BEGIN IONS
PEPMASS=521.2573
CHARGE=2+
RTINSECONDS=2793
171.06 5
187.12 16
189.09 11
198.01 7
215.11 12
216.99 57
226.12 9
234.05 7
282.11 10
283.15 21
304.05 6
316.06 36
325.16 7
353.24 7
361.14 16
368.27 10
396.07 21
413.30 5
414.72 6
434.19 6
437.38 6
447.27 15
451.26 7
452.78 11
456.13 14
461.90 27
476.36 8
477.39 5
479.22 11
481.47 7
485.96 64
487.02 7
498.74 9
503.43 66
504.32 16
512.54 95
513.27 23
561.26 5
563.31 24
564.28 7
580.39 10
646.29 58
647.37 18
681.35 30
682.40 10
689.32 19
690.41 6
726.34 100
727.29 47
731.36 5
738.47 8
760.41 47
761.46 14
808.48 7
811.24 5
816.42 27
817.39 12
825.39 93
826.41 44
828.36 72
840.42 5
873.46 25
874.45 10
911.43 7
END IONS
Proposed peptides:
1. SEVYSEISK (prob. 98%)
Elemental formula: C45H72N10O18 | Monoisotopic mass: 1040.5026 Da | Cleavages seen: 5 of 8 | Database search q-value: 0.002 | Measured neutral mass: 1040.500 Da | Termini: one end was not made by the enzyme
Marked peaks:
189.09  a2
216.99  b2
234.05  y2
282.11  y5²⁺
316.06  b3
413.30  y7²⁺
451.26  a4
476.36  y4
479.22  b4
512.54  p-H2O²⁺
563.31  y5
564.28  y5 13C
726.34  y6
727.29  y6 13C
825.39  y7
826.41  y7 13C

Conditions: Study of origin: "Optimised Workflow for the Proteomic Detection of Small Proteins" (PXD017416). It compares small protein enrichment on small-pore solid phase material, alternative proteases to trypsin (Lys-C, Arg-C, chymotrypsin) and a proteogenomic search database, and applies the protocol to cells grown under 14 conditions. Sample details: organism: Bacillus subtilis; strain: 168 trp+; material: cells; extract: Arg-C digest; method: LTQ Orbitrap Elite, CID. Digestion: trypsin. Fragmented by CID. Fragment m/z values are accurate only to about 0.5.